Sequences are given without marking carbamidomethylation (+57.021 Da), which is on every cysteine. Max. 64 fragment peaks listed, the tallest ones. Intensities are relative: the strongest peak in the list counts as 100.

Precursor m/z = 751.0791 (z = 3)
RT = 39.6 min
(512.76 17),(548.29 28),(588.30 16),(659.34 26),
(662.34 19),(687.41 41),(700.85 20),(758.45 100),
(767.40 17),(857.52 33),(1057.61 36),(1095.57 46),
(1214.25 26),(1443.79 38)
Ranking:
- SM(+15.99)IGHLLGAAGAVEAVATVQAIR, 90%
Modified residues: oxidation on M2
Molecular formula: C97H167N29O30S
Precursor error: +0.0 ppm
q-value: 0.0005
Precursor neutral mass: 2250.215 Da
Identified fragments: b11 2+ = 512.76 | b12 2+ = 548.29 | b14 2+ = 662.34 | y6 = 687.41 | y7 = 758.45 | y8 = 857.52 | y10 = 1057.61 | b12 = 1095.57

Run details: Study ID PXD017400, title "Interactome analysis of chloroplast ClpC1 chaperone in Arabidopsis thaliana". This one is from Arabidopsis thaliana. Sample details: material: rosette leaf, StrepTactin affinity eluate. Protein cleavage by trypsin. Data acquired on Q Exactive.